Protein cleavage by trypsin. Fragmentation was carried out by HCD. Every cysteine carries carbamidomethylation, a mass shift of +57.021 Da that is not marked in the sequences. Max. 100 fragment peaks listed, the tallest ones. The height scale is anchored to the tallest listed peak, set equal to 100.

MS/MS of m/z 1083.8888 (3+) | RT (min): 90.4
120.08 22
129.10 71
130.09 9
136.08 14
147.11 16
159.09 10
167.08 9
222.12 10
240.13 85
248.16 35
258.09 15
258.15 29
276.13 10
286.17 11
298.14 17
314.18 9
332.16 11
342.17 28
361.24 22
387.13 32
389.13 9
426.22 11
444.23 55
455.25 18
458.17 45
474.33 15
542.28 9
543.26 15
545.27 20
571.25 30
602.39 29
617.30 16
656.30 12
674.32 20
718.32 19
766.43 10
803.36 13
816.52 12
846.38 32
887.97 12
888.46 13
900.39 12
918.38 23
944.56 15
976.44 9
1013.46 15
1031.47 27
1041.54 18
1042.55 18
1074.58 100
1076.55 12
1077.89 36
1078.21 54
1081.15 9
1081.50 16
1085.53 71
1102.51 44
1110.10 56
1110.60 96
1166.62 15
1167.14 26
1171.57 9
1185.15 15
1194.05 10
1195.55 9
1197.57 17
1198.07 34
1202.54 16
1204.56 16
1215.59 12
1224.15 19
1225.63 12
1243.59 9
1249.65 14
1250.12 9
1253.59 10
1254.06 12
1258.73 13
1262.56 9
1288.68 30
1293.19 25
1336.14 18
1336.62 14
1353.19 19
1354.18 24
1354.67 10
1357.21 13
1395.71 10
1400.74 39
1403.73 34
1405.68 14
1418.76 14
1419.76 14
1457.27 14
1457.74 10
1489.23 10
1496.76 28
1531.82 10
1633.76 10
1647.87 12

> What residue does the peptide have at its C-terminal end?
K = lysine.

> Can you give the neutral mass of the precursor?
(m/z − 1.00728) × 3 = 3248.645 Da.

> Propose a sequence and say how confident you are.
EKWTEEDIAPYIQDLCGEKQTIGALLTK, probability 99%

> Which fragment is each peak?
147.11,y1
248.16,y2
361.24,y3
474.33,y4
602.39,y6
816.52,y8
1258.73,y12
1418.76,y13
766.43,y14^2+
887.97,y16^2+
1074.58,y19^2+
1110.10,y20^2+
1166.62,y21^2+
1224.15,y22^2+
1288.68,y23^2+
1353.19,y24^2+
1403.73,y25^2+
1496.76,y26^2+
258.15,b2
444.23,b3
545.27,b4
674.32,b5
803.36,b6
918.38,b7
1031.47,b8
1102.51,b9
129.10,y1-18
130.09,y1-17
1400.74,y13-18
240.13,b2-18
426.22,b3-18
656.30,b5-18
900.39,b7-18
1013.46,b8-18
1077.89,parent-18^3+
1078.21,parent-17^3+
332.16,int. APY
617.30,int. PYIQD
136.08,imm. Y
159.09,imm. W
1110.60,y20^2+ iso1
1419.76,y13 iso1

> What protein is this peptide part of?
Sister chromatid cohesion protein DCC1 (DSCC1, Q9BVC3), residues 346 to 373.